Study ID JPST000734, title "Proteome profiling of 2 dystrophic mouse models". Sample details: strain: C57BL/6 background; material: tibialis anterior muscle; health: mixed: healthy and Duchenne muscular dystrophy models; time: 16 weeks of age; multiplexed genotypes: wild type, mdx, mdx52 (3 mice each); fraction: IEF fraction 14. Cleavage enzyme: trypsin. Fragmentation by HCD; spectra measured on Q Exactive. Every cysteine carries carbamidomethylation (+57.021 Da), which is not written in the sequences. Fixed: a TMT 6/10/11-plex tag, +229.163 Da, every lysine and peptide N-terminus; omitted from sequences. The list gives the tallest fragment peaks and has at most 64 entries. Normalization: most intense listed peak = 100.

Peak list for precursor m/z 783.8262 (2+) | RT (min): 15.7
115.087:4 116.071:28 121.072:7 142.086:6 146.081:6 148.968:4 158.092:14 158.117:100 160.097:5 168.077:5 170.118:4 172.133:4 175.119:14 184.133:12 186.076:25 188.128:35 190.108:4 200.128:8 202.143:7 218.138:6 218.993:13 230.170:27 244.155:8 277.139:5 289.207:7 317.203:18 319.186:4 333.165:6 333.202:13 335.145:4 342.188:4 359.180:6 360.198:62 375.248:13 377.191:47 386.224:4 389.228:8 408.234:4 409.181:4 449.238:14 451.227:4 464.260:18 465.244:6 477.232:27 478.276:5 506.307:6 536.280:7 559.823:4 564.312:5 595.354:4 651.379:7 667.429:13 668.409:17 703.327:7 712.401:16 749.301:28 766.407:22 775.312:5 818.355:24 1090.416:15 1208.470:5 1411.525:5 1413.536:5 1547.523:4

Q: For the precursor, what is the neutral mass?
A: Take the m/z, subtract 1.00728, multiply what remains by 2, and you get 1565.638 Da.

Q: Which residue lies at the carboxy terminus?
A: Arginine (R).

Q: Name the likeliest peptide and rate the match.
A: SCPEDCNDQGR
P(correct): 98%
Alternative assignments: none

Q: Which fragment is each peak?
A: {"y3": 360.198, "y6": 749.301, "b2": 477.232, "tag ion": 230.170, "b5": 818.355, "b1": 317.203, "y9": 1090.416, "y1": 175.119, "y1-NH3": 158.092, "a2": 449.238, "a1": 289.207, "b4": 703.327, "p-NH3 2+": 775.312, "y3-H2O": 342.188}